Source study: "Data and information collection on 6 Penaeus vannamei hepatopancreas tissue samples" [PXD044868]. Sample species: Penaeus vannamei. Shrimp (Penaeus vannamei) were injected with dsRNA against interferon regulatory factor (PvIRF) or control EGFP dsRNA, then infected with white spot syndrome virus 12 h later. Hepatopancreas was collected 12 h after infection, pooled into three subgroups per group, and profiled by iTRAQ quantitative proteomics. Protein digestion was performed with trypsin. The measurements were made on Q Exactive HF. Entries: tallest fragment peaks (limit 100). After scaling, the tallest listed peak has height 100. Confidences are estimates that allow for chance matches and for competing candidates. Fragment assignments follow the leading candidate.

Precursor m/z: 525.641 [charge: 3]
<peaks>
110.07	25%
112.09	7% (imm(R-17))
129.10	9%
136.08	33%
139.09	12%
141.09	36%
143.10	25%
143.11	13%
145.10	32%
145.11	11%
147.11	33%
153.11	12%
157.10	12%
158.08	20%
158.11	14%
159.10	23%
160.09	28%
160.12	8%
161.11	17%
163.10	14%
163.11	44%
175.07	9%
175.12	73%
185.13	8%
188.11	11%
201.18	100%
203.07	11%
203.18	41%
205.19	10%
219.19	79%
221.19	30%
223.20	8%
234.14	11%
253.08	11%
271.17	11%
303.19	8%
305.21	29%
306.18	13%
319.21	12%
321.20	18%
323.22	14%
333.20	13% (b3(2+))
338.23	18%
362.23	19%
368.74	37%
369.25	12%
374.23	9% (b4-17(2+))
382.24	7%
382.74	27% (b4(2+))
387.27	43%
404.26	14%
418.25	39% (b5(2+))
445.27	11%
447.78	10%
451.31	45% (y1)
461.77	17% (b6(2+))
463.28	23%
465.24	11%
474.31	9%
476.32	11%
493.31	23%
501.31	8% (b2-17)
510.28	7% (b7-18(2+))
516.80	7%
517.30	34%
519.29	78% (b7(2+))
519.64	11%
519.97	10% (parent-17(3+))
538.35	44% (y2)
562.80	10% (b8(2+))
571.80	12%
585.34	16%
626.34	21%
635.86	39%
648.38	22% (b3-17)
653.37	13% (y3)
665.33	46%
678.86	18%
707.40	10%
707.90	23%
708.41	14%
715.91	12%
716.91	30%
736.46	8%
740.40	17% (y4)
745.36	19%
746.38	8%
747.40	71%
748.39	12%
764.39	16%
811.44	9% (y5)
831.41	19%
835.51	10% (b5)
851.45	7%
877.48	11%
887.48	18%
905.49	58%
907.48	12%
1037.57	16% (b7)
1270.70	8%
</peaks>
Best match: (+304.21)-RGFVASDSK(+304.21) (0.99)
Chemical formula: C55[13C]14H115N19[15N]2O20; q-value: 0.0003; Residues the ladder does not order: R1-F3